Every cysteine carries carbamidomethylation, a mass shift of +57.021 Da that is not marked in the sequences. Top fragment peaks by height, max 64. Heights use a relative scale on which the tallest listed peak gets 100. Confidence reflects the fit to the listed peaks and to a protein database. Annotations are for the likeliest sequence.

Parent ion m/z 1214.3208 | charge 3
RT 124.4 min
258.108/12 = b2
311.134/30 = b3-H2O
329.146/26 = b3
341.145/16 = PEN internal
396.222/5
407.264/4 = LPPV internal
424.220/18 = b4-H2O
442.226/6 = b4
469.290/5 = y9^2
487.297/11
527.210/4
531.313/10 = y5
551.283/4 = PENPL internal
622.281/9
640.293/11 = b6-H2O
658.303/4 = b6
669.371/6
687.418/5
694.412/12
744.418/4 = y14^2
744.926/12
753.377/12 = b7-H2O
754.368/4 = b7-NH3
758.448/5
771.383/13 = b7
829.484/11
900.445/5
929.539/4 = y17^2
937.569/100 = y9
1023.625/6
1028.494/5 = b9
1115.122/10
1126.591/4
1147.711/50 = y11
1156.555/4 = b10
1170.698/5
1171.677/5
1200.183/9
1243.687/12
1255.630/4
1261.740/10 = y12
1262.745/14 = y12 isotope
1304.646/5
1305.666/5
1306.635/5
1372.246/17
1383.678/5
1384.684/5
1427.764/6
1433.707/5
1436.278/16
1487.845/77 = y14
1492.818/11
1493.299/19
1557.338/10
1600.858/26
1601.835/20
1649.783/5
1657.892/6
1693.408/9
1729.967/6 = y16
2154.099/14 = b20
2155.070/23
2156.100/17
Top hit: EQALSELQEQSGLGEALKELPENPLPPVISVTPK - 0.90
PTMs: none | Molecular formula: C161H266N40O55 | Calculated monoisotopic mass: 3639.9247 Da | Error: +4.4 ppm | Bond coverage: 14 of 33 | Source protein: Cell division protein FtsX (ftsX, Q9I6B9) | Location: 131-164 | Organism: Pseudomonas aeruginosa | Order taken from the database: E1-Q2, S5-E6, Q8-E9, S11-L17, E19-L20, P21-E22, P24-L25, P26-I29, S30-K34

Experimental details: The sample derives from Pseudomonas aeruginosa PAO1. Recorded for this sample: strain: PAO1; material: cell lysate; medium: iron-starvation medium. Digest: trypsin. MS used: Q Exactive.